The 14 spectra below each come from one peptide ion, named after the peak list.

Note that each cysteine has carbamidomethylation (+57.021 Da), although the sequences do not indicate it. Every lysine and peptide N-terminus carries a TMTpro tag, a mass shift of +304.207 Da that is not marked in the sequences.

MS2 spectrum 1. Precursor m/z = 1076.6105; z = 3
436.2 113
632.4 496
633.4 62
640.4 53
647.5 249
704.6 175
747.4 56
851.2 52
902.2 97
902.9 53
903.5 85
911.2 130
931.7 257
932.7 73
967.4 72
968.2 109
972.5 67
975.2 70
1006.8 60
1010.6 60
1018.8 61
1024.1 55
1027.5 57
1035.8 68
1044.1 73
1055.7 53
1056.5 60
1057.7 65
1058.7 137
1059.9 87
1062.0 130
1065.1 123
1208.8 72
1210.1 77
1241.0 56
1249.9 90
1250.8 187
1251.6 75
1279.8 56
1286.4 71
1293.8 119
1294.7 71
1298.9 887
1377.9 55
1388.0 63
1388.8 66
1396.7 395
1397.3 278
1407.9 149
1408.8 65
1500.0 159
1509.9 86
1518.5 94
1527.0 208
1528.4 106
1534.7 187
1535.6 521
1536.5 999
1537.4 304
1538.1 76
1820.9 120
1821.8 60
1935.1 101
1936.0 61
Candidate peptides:
#1 MPSGKVAQPTITDNKDGTVTVR (0.99)
Matched intensity: 45%
From protein: Filamin-A (FLNA, P21333)
Protein positions: 1810-1831
Stretches of unproven order: P2-V6, P9-I11, T12-D13, N14-K15, G17-T18, V19-R22
Interpreted peaks:
* 436.2 = b1
* 632.4 = y6
* 633.4 = y6 iso1
* 640.4 = b7++
* 647.5 = y9++
* 704.6 = b8++
* 747.4 = y7
* 911.2 = y14++
* 931.7 = y21+++
* 968.2 = b13++
* 975.2 = y15++
* 1010.6 = y16++
* 1208.8 = b6
* 1279.8 = b7
* 1293.8 = y9
* 1294.7 = y9 iso1
* 1298.9 = b16++
* 1377.9 = b18++
* 1396.7 = y21++
* 1407.9 = b8
* 1509.9 = y11
* 1518.5 = b21-H2O++
* 1820.9 = y14
* 1821.8 = y14 iso1
* 1935.1 = b13
* 1936.0 = b13 iso1

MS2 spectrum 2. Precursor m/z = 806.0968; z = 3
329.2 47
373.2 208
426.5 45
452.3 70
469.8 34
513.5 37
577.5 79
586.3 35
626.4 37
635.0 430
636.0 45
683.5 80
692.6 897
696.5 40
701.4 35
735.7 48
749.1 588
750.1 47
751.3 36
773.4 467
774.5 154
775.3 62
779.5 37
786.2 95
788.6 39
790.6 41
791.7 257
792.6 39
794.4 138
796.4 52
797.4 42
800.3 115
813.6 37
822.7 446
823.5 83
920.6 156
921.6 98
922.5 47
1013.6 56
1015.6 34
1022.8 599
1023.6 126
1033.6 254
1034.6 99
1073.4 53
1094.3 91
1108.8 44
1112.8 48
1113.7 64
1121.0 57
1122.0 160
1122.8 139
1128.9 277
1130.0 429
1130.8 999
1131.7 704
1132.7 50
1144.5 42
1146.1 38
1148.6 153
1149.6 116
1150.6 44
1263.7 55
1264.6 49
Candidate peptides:
#1 KNSSQDDLFPTSDTPR (0.99)
Matched intensity: 52%
From protein: RNA polymerase II-associated protein 3 (RPAP3, Q9H6T3)
Protein positions: 478-493
Stretches of unproven order: K1-N2, P10-D13, T14-P15
Interpreted peaks:
* 373.2 = y3
* 426.5 = b2++
* 469.8 = b3++
* 513.5 = b4++
* 577.5 = b5++
* 635.0 = b6++
* 692.6 = b7++
* 696.5 = y12++
* 749.1 = b8++
* 773.4 = y7
* 774.5 = y7 iso1
* 800.3 = prec-H2O+++
* 822.7 = b9++
* 920.6 = b3-H2O or y8
* 1015.6 = y9-H2O
* 1022.8 = b13++
* 1033.6 = y9
* 1034.6 = y9 iso1
* 1122.0 = b15++
* 1148.6 = y10
* 1149.6 = y10 iso1
* 1263.7 = y11
* 1264.6 = y11 iso1

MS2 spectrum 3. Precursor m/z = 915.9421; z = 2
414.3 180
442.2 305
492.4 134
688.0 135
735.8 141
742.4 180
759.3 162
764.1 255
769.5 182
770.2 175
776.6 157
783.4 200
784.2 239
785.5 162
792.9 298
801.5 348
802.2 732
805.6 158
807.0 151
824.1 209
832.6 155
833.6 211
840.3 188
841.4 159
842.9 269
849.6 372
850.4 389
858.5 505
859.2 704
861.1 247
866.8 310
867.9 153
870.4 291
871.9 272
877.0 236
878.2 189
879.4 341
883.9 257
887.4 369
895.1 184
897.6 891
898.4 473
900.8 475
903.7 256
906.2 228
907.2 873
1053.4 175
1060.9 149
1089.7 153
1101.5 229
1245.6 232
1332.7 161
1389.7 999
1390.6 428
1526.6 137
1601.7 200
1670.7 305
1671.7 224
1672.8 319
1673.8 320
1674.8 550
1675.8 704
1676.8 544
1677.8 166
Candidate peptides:
#1 HGSGSGQSSSYGPYR (0.90)
Matched intensity: 22%
From protein: Hornerin (HRNR, Q86YZ3)
Protein positions: 1014-1028
Stretches of unproven order: G4-S5, G6-S9, S10-Y11, G12-R15
Interpreted peaks:
* 414.3 = a1
* 442.2 = b1
* 492.4 = y4
* 742.4 = y6
* 759.3 = a6
* 769.5 = b6-H2O
* 907.2 = prec-H2O++
* 1089.7 = b9
* 1101.5 = y10
* 1245.6 = y12
* 1332.7 = y13
* 1389.7 = y14
* 1390.6 = y14 iso1

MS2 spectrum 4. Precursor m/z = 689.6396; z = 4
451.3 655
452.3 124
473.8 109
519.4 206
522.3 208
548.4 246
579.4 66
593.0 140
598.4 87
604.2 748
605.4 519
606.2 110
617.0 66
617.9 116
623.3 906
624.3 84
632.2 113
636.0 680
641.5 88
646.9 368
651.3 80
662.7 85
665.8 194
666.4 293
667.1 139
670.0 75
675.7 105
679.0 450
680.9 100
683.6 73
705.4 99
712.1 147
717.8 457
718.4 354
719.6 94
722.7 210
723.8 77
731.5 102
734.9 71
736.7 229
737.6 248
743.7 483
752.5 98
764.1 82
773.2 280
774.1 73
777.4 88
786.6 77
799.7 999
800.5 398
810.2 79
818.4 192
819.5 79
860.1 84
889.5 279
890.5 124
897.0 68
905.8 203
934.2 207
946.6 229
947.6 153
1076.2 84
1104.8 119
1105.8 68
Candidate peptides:
#1 GDLDIAGPNLEGDFKGPK (0.99)
Matched intensity: 63%
From protein: Neuroblast differentiation-associated protein AHNAK (AHNAK, Q09666)
Protein positions: 3431-3448
Stretches of unproven order: G1-D4, P8-N9, G12-D13
Interpreted peaks:
* 451.3 = y1
* 452.3 = y1 iso1
* 519.4 = y4++
* 548.4 = y2
* 579.4 = b9++
* 593.0 = y5++
* 604.2 = y11+++
* 605.4 = y3
* 606.2 = y3 iso1
* 623.3 = y12+++
* 636.0 = b10++
* 646.9 = y13+++
* 679.0 = y7++
* 705.4 = b4
* 743.7 = y8++
* 777.4 = b13-H2O++
* 786.6 = b13++
* 799.7 = y9++
* 818.4 = b5
* 819.5 = b5 iso1
* 860.1 = b14++
* 889.5 = b6
* 890.5 = b6 iso1
* 905.8 = y11++
* 934.2 = y12++
* 946.6 = b7
* 947.6 = b7 iso1
* 1076.2 = b15++
* 1104.8 = b16++

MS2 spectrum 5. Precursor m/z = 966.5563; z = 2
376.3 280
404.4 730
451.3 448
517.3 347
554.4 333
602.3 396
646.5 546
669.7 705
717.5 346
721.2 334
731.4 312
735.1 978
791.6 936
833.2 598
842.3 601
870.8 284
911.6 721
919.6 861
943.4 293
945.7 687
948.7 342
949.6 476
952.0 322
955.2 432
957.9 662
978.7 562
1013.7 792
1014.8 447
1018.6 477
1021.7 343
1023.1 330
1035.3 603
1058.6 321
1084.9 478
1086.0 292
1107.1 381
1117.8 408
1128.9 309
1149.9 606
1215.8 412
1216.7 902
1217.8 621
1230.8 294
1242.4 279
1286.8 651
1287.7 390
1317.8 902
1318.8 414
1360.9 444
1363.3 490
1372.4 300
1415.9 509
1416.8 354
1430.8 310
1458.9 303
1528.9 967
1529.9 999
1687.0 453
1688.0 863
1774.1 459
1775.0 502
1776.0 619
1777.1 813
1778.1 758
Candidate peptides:
#1 VIEASDVVLEVLDAR (0.99)
Matched intensity: 35%
From protein: Guanine nucleotide-binding protein-like 3 (GNL3, Q9BVP2)
Protein positions: 137-151
Stretches of unproven order: E10-V11, L12-D13, A14-R15
Interpreted peaks:
* 376.3 = a1
* 404.4 = b1
* 517.3 = b2
* 646.5 = b3
* 717.5 = b4
* 919.6 = b6
* 957.9 = prec-H2O++
* 1013.7 = y9
* 1014.8 = y9 iso1
* 1018.6 = b7
* 1117.8 = b8
* 1128.9 = y10
* 1215.8 = y11
* 1230.8 = b9
* 1286.8 = y12
* 1287.7 = y12 iso1
* 1415.9 = y13
* 1416.8 = y13 iso1
* 1458.9 = b11
* 1528.9 = y14
* 1529.9 = y14 iso1
* 1687.0 = b13

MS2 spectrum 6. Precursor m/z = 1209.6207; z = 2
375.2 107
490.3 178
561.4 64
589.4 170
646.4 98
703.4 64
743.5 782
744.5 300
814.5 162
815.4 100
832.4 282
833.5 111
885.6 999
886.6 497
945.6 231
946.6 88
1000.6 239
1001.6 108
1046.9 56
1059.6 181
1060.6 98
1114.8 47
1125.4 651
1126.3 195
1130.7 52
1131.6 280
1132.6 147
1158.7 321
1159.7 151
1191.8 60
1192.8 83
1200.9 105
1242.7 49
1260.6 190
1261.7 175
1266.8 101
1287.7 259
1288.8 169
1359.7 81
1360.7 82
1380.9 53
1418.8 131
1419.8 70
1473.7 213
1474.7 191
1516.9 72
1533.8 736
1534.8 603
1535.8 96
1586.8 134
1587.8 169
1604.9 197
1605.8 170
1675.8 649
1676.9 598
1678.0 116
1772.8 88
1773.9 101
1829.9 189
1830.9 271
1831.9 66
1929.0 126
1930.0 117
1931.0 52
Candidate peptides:
#1 GQVGGEINVEMDAAPGVDLSR (0.99)
Matched intensity: 84%
From protein: Keratin, type I cytoskeletal 17 (KRT17, Q04695)
Protein positions: 231-251
Stretches of unproven order: G1-V3, P15-D18, L19-R21
Interpreted peaks:
* 375.2 = y3
* 490.3 = y4 or b2
* 561.4 = a3
* 589.4 = y5 or b3
* 646.4 = y6 or b4
* 703.4 = b5
* 743.5 = y7
* 744.5 = y7 iso1
* 814.5 = y8 or b6-H2O
* 832.4 = b6
* 833.5 = b6 iso1
* 885.6 = y9
* 886.6 = y9 iso1
* 945.6 = b7
* 946.6 = b7 iso1
* 1000.6 = y10
* 1001.6 = y10 iso1
* 1059.6 = b8
* 1060.6 = b8 iso1
* 1130.7 = a9
* 1131.6 = y11
* 1132.6 = y11 iso1
* 1158.7 = b9
* 1159.7 = b9 iso1
* 1200.9 = prec-H2O++
* 1242.7 = y12-H2O
* 1260.6 = y12
* 1261.7 = y12 iso1
* 1287.7 = b10
* 1288.8 = b10 iso1
* 1359.7 = y13
* 1360.7 = y13 iso1
* 1418.8 = b11
* 1419.8 = b11 iso1
* 1473.7 = y14
* 1474.7 = y14 iso1
* 1516.9 = b12-NH3
* 1533.8 = b12
* 1534.8 = b12 iso1
* 1586.8 = y15
* 1587.8 = b13-NH3
* 1604.9 = b13
* 1605.8 = b13 iso1
* 1675.8 = b14
* 1676.9 = b14 iso1
* 1772.8 = y17 or b15
* 1829.9 = y18
* 1929.0 = y19 or b17

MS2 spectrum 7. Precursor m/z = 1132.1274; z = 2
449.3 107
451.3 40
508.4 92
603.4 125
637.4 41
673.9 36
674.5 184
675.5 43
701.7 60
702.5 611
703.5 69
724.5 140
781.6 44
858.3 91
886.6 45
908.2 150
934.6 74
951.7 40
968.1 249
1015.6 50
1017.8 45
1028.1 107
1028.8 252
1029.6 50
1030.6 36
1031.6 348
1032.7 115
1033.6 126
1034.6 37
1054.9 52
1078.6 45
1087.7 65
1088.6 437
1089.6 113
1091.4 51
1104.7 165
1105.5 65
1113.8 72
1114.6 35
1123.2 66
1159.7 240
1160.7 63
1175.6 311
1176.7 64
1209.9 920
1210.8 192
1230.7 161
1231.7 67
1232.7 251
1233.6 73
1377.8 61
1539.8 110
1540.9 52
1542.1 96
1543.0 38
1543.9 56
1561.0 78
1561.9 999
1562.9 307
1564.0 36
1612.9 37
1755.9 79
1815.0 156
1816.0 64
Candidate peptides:
#1 GSPGVPSFAAGPPISEGK (0.99)
Matched intensity: 70%
From protein: Corneodesmosin (CDSN, Q15517)
Protein positions: 332-349
Stretches of unproven order: P3-G4, P6-S7, P13-I14
Interpreted peaks:
* 449.3 = b2
* 451.3 = y1
* 508.4 = y2
* 603.4 = b4
* 637.4 = y3
* 674.5 = a5
* 702.5 = b5
* 703.5 = b5 iso1
* 724.5 = y4
* 886.6 = b7
* 908.2 = y16++
* 934.6 = y6
* 951.7 = y17++
* 1015.6 = b8-H2O
* 1031.6 = y7
* 1032.7 = y7 iso1
* 1033.6 = b8
* 1034.6 = b8 iso1
* 1088.6 = y8
* 1089.6 = y8 iso1
* 1104.7 = b9
* 1105.5 = b9 iso1
* 1123.2 = prec-H2O++
* 1159.7 = y9
* 1160.7 = y9 iso1
* 1175.6 = b10
* 1176.7 = b10 iso1
* 1230.7 = y10
* 1231.7 = y10 iso1
* 1232.7 = b11
* 1233.6 = b11 iso1
* 1377.8 = y11
* 1539.8 = b14
* 1540.9 = b14 iso1
* 1543.9 = y13-H2O
* 1561.9 = y13
* 1562.9 = y13 iso1
* 1755.9 = b16
* 1815.0 = y16
* 1816.0 = y16 iso1

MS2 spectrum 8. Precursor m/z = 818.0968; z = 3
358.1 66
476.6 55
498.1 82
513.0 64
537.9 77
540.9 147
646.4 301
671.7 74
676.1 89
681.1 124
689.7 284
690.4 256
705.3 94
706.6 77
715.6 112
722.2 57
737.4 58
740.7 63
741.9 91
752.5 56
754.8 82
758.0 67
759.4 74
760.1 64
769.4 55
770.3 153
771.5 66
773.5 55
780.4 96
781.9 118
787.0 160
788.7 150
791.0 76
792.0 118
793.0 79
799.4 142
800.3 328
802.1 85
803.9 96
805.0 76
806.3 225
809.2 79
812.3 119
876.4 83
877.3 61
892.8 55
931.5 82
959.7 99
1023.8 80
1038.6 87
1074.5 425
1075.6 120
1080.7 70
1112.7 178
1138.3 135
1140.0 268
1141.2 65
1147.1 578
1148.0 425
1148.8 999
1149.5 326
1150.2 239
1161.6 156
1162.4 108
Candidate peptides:
#1 KQSAGPNSPTGGGGGGGSGGTR (0.99)
Matched intensity: 24%
From protein: Zinc finger SWIM domain-containing protein 8 (ZSWIM8, A7E2V4)
Protein positions: 46-67
Stretches of unproven order: Q2-A4, P6-N7, P9-T10, G16-T21
Interpreted peaks:
* 537.9 = y14++
* 540.9 = b5++
* 646.4 = b7++
* 705.3 = y9
* 715.6 = y18++
* 737.4 = b1
* 812.3 = prec-H2O+++
* 876.4 = y12
* 931.5 = b15++
* 1023.8 = b4 or b18-NH3++
* 1074.5 = y14
* 1075.6 = y14 iso1
* 1080.7 = b5
* 1140.0 = b21++
* 1161.6 = y15
* 1162.4 = y15 iso1

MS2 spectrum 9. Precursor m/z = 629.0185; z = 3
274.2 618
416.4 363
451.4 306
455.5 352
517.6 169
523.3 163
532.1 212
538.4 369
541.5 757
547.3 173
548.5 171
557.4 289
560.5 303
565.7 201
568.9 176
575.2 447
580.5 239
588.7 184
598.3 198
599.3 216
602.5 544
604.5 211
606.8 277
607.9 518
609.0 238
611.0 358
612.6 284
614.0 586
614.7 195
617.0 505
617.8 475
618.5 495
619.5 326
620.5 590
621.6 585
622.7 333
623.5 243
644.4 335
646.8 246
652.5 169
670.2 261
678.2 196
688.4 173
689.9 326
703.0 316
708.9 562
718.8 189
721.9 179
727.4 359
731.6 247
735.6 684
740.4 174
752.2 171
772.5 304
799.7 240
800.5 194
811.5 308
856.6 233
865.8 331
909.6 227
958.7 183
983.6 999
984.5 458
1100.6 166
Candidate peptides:
#1 LEALSSAHQLDQLR (0.99)
Matched intensity: 23%
From protein: Neuron navigator 2 (NAV2, Q8IVL1)
Protein positions: 1923-1936
Stretches of unproven order: L1-E2, S5-A7, L13-R14
Interpreted peaks:
* 416.4 = y3
* 455.5 = y7++
* 547.3 = b2
* 557.4 = b8++
* 612.6 = b9-H2O++
* 618.5 = b3
* 623.5 = prec-H2O+++
* 644.4 = y5
* 670.2 = y12++
* 678.2 = b10++
* 731.6 = b4
* 735.6 = b11++
* 772.5 = y6
* 799.7 = b12++
* 909.6 = y7
* 958.7 = b7-H2O

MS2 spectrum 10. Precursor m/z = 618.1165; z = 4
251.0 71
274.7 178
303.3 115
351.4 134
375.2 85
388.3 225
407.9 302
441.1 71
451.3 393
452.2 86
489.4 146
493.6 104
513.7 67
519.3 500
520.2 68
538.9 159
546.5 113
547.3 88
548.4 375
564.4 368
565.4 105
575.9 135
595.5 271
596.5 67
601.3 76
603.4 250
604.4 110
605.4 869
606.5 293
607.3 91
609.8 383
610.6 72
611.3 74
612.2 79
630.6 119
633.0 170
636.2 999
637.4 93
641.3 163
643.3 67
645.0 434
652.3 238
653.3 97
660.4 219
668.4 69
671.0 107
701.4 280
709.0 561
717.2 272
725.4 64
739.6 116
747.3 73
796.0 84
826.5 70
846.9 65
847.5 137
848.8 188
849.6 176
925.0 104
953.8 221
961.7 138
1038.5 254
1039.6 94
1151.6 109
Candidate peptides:
#1 ISM[Oxidation]PEVDLNLKGPK (0.99)
Matched intensity: 36%
From protein: Neuroblast differentiation-associated protein AHNAK (AHNAK, Q09666)
Stretches of unproven order: I1-M3, P4-V6, D7-L8
Interpreted peaks:
* 274.7 = y2++
* 303.3 = y3++
* 451.3 = y1
* 452.2 = y1 iso1
* 519.3 = y4++
* 548.4 = y2
* 575.9 = y5++
* 603.4 = b8++
* 605.4 = y3
* 606.5 = y3 iso1
* 633.0 = y6++
* 652.3 = b3
* 653.3 = b3 iso1
* 660.4 = b9++
* 717.2 = b10++
* 747.3 = y8++
* 961.7 = b12++

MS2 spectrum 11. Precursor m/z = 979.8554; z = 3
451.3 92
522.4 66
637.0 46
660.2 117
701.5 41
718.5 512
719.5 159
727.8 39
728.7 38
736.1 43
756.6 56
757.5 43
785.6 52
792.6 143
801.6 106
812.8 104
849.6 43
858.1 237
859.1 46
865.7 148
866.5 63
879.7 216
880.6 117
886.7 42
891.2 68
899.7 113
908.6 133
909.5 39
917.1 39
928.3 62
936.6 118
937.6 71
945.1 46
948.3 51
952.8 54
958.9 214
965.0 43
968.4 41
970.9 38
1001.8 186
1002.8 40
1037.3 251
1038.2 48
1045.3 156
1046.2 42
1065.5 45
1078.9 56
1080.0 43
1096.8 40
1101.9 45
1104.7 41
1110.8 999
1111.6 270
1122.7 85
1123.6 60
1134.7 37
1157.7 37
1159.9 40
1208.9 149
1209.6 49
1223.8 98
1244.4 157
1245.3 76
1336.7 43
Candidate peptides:
#1 VIEGHSMVDESLITGEAM[Oxidation]PVAK (0.99)
Matched intensity: 62%
From protein: Copper-transporting ATPase 1 (ATP7A, Q04656)
Protein positions: 862-883
Stretches of unproven order: V1-V8, E10-L12, G15-E16, P19-V20
Interpreted peaks:
* 451.3 = y1
* 522.4 = y2
* 637.0 = b9++
* 718.5 = y4
* 719.5 = y4 iso1
* 792.6 = b12-H2O++
* 801.6 = b12++
* 858.1 = b13++
* 865.7 = y5
* 866.5 = y5 iso1
* 891.2 = y14++
* 899.7 = b14-H2O++
* 908.6 = b14++
* 936.6 = y6
* 937.6 = y6 iso1
* 1001.8 = b16++
* 1037.3 = b17++
* 1104.7 = y8-H2O
* 1110.8 = b18++
* 1122.7 = y8
* 1123.6 = y8 iso1
* 1157.7 = b8
* 1208.9 = b20++
* 1223.8 = y9
* 1244.4 = b21++
* 1336.7 = y10

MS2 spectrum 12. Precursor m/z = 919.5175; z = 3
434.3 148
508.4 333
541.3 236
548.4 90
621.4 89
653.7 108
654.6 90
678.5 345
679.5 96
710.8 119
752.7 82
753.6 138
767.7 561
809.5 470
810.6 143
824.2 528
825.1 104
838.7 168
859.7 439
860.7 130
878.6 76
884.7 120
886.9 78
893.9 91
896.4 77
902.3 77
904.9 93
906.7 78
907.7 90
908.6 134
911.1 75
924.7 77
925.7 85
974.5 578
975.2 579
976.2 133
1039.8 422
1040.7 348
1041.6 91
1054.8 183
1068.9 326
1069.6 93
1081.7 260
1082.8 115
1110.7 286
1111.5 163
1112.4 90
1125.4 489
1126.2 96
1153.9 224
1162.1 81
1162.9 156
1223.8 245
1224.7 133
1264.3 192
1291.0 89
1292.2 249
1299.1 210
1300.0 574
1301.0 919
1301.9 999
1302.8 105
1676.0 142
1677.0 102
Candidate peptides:
#1 ESQKPQGGILADDMGLGK (0.99)
Matched intensity: 52%
From protein: Transcription termination factor 2 (TTF2, Q9UNY4)
Protein positions: 585-602
Stretches of unproven order: S2-Q3, P5-I9
Interpreted peaks:
* 434.3 = b1
* 508.4 = y2
* 541.3 = b4++
* 621.4 = a3 or y3
* 678.5 = y4
* 679.5 = y4 iso1
* 767.7 = b9++
* 809.5 = y5
* 810.6 = y5 iso1
* 824.2 = b10++
* 838.7 = y14++
* 859.7 = b11++
* 906.7 = y6-H2O
* 924.7 = y6
* 974.5 = b13++
* 1039.8 = b14++ or y7
* 1054.8 = y15++
* 1068.9 = b15++
* 1081.7 = b4
* 1082.8 = b4 iso1
* 1110.7 = y8
* 1111.5 = y8 iso1
* 1125.4 = b16++
* 1153.9 = b17++
* 1162.1 = y17++
* 1223.8 = y9
* 1224.7 = y9 iso1
* 1676.0 = y14
* 1677.0 = y14 iso1

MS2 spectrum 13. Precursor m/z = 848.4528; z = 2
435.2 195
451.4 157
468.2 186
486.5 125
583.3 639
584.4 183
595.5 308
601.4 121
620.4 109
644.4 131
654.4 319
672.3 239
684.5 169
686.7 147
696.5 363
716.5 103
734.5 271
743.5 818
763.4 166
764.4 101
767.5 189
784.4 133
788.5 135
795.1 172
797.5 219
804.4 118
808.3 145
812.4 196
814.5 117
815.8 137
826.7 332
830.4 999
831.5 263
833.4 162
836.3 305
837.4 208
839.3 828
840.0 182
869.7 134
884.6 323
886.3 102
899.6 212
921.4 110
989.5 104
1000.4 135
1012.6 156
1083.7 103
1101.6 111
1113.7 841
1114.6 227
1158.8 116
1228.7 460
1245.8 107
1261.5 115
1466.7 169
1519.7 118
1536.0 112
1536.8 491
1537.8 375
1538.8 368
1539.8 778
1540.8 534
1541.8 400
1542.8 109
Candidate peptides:
#1 YDTGASTTGSK (0.99)
Matched intensity: 35%
From protein: Nuclear receptor corepressor 2 (NCOR2, Q9Y618)
Protein positions: 1459-1469
Stretches of unproven order: G4-A5, G9-S10
Interpreted peaks:
* 451.4 = y1
* 468.2 = b1
* 583.3 = b2
* 584.4 = b2 iso1
* 595.5 = y3
* 684.5 = b3
* 696.5 = y4
* 797.5 = y5
* 812.4 = b5
* 839.3 = prec-H2O++
* 884.6 = y6
* 899.6 = b6
* 1000.4 = b7
* 1012.6 = y8
* 1101.6 = b8
* 1113.7 = y9
* 1114.6 = y9 iso1
* 1228.7 = y10
* 1245.8 = b10

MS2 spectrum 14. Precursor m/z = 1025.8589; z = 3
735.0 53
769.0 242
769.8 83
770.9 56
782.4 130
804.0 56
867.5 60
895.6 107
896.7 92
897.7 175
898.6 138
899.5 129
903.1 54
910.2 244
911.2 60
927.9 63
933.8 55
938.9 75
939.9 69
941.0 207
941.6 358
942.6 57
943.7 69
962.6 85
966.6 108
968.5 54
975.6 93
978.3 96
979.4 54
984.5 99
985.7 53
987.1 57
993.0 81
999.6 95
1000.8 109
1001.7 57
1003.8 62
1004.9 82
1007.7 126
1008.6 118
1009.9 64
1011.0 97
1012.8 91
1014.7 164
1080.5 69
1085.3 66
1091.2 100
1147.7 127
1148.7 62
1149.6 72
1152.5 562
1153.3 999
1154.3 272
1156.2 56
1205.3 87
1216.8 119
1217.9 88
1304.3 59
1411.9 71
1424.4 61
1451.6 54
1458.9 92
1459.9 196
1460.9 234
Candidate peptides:
#1 YQADIPEMLLEGESDEREQSK (0.90)
Matched intensity: 16%
From protein: Metastasis-associated protein MTA3 (MTA3, Q9BTC8)
Protein positions: 156-176
Stretches of unproven order: Y1-A3, P6-E7, M8-E11, G12-E13, E16-K21
Interpreted peaks:
* 735.0 = y10++
* 782.4 = b4
* 895.6 = b5
* 897.7 = b13++
* 941.0 = b14++
* 975.6 = b6-NH3
* 978.3 = y14++
* 1080.5 = y6
* 1091.2 = y16++
* 1147.7 = y17++
* 1205.3 = y18++

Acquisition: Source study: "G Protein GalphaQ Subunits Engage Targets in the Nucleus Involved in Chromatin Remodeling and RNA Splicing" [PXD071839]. The sample derives from Homo sapiens. Experimental condition: strain: HEK293A; material: cells; extract: streptavidin pulldown of biotinylated proteins; multiplexed conditions: Galphaq(Q209L)-TurboID, Galphaq(wild type)-TurboID, TurboID-CaaX control. Cleaved with trypsin. Measured on Orbitrap Fusion (CID). Expect fragment mass errors of up to 0.5 m/z.